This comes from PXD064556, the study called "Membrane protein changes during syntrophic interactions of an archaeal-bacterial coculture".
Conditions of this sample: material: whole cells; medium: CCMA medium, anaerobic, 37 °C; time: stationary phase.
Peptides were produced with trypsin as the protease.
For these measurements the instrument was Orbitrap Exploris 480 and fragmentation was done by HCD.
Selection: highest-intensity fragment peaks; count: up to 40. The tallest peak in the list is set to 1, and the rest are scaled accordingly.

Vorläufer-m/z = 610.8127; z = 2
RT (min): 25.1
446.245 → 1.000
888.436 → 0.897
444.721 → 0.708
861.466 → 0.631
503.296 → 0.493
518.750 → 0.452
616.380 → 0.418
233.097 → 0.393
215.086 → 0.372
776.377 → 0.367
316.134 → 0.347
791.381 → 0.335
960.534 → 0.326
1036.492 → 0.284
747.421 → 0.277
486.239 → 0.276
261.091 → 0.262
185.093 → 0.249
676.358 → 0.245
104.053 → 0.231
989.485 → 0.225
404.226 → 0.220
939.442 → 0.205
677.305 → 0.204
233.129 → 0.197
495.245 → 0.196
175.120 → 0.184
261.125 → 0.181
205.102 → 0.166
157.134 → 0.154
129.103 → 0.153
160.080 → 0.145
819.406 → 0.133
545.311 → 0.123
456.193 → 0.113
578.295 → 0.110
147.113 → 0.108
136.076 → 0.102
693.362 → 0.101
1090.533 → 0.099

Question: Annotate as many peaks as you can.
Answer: 175.120 = y1 +R; 404.226 = y3 +TQ; 503.296 = y4 +V; 616.380 = y5 +I; 747.421 = y6 +M; 861.466 = y7 +N; 960.534 = y8 +V; 261.091 = b2 +EM; 456.193 = b4-H2O; 233.097 = a2; 104.053 = immonium M

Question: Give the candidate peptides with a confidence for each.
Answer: EMVNMIVTQR
Confidence: confident, 99%
Other contenders: -

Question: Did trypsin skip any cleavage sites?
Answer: No, none.

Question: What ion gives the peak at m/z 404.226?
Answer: It is y3 at m/z 404.226: the last 3 residues (TQR), charge 1+.

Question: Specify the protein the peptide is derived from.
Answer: Flagellar hook protein FlgE (DVU_0307, Q72FA7, Nitratidesulfovibrio vulgaris), residues 465 to 474.

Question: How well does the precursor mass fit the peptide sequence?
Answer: Calc. m/z 610.8099, error +4.5 ppm.